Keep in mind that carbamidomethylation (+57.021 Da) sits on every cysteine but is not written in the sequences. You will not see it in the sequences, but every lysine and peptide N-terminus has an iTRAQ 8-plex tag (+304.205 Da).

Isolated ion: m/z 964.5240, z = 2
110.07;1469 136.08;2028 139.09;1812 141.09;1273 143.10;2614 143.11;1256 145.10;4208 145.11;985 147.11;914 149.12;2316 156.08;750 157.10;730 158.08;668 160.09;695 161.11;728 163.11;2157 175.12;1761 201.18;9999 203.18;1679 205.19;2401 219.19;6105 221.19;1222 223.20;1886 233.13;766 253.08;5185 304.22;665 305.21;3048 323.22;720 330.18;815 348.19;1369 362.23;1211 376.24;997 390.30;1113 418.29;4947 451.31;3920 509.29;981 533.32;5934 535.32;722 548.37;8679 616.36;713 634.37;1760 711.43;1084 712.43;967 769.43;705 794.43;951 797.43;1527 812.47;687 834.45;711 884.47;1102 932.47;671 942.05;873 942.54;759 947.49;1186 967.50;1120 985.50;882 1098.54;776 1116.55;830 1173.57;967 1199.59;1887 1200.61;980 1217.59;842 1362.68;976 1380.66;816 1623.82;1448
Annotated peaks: 136.08 [imm. Y], 390.30 [a1], 418.29 [b1], 451.31 [y1], 533.32 [b2], 548.37 [y2], 616.36 [b3-H2O], 634.37 [b3], 711.43 [y3], 769.43 [a4], 797.43 [b4], 812.47 [y4], 884.47 [b5], 967.50 [b6-H2O], 985.50 [b6], 1098.54 [b7-H2O], 1116.55 [b7], 1199.59 [b8-H2O], 1217.59 [b8], 1380.66 [b9]
Call: LDTYSTMTYPK
Probability: 99%
PTMs: only the fixed ones
Calculated mass: 1927.0222 Da
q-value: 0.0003
Protein match: Beta-1,3-glucan-binding protein (C7M84_006714, A0A3R7PKG4)
Position in protein: 2854-2864
Observed mass: 1927.033 Da
Order not fixed by the main ion series: none

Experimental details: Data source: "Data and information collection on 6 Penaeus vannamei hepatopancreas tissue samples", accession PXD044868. Derived from Penaeus vannamei. The sample: material: hepatopancreas; treatment: white spot syndrome virus infection; time: 12 h post infection. Digestion of the proteins employed trypsin. Measurements were performed with Q Exactive HF as the instrument.